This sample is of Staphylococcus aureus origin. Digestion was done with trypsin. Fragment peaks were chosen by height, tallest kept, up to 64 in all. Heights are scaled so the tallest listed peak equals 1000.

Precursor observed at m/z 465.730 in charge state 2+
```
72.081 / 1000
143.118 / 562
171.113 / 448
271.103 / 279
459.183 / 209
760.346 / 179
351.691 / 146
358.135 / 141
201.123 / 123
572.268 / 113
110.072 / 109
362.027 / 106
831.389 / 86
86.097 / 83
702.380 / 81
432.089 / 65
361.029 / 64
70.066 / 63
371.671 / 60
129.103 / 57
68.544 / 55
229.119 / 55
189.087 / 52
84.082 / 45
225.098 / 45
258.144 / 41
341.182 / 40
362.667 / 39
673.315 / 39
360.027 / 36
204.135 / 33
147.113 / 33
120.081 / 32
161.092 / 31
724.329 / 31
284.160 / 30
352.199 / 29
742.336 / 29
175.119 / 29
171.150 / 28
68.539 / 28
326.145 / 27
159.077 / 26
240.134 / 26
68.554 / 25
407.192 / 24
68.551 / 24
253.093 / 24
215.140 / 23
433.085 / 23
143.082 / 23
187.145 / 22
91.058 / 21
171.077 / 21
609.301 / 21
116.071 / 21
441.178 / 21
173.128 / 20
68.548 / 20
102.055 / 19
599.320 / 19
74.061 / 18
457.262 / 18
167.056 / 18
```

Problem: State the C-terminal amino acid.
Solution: Aspartate, D.

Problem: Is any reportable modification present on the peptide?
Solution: No, nothing to report.

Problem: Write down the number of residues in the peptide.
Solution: Residue count: 9.

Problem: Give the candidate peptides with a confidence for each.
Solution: VASTITSHD, probability 99%

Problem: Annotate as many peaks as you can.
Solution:
y2 271.103
y3 358.135
y4 459.183
y5 572.268
y6 673.315
y7 760.346
y8 831.389
b2 171.113
b3 258.144
y2-18 253.093
y7-18 742.336
y7-18^2+ 371.671
y8-18^2+ 407.192
b3-18 240.134
b4-18 341.182
a2 143.118
int. AS 159.077
int. ST-28 161.092
int. ST-18 171.077
int. TI-28 187.145
int. ST 189.087
int. TI 215.140
int. SH 225.098
int. TSH 326.145
immonium V 72.081
immonium T 74.061
immonium L/I 86.097
immonium H 110.072